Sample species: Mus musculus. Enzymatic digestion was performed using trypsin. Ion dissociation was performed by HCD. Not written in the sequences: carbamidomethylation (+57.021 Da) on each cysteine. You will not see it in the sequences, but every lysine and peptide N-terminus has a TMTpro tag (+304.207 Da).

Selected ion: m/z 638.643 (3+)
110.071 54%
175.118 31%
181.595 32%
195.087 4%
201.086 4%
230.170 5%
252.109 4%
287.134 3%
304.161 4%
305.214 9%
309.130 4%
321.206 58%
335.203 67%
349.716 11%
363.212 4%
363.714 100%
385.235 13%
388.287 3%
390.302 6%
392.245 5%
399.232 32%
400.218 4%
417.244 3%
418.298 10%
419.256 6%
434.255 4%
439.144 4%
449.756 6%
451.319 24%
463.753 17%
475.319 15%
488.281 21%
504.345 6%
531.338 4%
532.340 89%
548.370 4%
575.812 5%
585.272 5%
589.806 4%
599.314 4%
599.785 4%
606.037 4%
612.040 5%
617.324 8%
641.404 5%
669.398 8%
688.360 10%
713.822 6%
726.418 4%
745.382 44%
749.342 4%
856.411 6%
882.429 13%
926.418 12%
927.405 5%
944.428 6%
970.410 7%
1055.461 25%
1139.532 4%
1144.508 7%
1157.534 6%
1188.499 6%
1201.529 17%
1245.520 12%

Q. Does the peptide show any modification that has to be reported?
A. Yes, the peptide bears phosphorylation on Y8.

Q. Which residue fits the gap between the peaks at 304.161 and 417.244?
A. For a gap of 113.083, the match is leucine or isoleucine (L/I), with residue mass 113.084.

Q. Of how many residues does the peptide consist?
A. Peptide length = 15 residues.

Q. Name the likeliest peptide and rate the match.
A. IGGHGAEY[+79.9663]GAEALER (prob. 0.99)

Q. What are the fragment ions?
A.
m/z 110.07: immonium H
m/z 175.12: y1
m/z 195.09: internal GH
m/z 201.09: internal AE
m/z 252.11: internal GGH
m/z 287.13: y2-NH3
m/z 304.16: y2
m/z 305.21: intact tag
m/z 309.13: internal GGHG
m/z 335.20: b4 2+
m/z 363.71: b5 2+
m/z 390.30: a1
m/z 399.23: b6 2+
m/z 400.22: y3-NH3
m/z 417.24: y3
m/z 418.30: b1
m/z 463.75: b7 2+
m/z 475.32: b2
m/z 488.28: y4
m/z 504.35: a3
m/z 532.34: b3
m/z 585.27: b8 2+
m/z 599.31: y5-H2O
m/z 617.32: y5
m/z 641.40: a4
m/z 669.40: b4
m/z 688.36: y6
m/z 713.82: b11 2+
m/z 726.42: b5
m/z 745.38: y7
m/z 749.34: b12 2+
m/z 970.41: y8-H2O
m/z 1188.50: y10
m/z 1245.52: y11